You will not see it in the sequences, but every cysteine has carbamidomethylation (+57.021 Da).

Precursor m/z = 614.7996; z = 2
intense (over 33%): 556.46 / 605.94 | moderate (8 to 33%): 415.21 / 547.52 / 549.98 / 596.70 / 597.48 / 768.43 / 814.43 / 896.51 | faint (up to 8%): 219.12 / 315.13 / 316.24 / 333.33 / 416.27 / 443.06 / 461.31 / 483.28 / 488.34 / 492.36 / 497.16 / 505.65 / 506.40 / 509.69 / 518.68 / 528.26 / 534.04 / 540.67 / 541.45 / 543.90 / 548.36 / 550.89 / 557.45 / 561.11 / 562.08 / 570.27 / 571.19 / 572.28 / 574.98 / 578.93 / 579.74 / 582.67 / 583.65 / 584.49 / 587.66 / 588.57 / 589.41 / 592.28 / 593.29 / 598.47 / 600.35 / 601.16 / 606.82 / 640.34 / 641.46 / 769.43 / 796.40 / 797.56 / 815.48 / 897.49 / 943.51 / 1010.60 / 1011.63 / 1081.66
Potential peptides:
1. REEPQQQNTV [99%]
Formula: C49H81N17O20 | Intensity explained: 67% | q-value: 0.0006 | Protein match: Cell division protein FtsZ (ftsZ, P17865) | Position in protein: 348-357 | Protein's organism: Bacillus subtilis | Specificity: one end was not made by the enzyme
What each peak is:
ion	m/z
precursor-H2O^2+	605.94
b9^2+	556.46
b3	415.21
y7	814.43
b7	896.51
b9-H2O^2+	547.52
b6	768.43
b5	640.34
b8	1010.60
b7 isotope	897.49
y4	461.31
b6 isotope	769.43
y7 isotope	815.48
y5	589.41
y3-H2O	315.13
b8 isotope	1011.63
b3 isotope	416.27
y5-NH3	572.28
b5 isotope	641.46
y2	219.12

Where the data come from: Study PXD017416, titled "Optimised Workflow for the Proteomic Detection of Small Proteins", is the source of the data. Sample origin: Bacillus subtilis subsp. subtilis str. 168. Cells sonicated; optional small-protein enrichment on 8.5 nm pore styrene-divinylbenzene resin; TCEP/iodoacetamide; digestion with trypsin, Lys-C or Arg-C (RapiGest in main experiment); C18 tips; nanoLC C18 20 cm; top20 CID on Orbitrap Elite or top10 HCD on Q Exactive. Experimental condition: strain: 168 trp+; material: cells (intracellular proteins); extract: Lys-C digest; method: LTQ Orbitrap Elite, CID. For digestion, trypsin was used. Fragmentation by CID. Fragment m/z values are accurate only to about 0.5.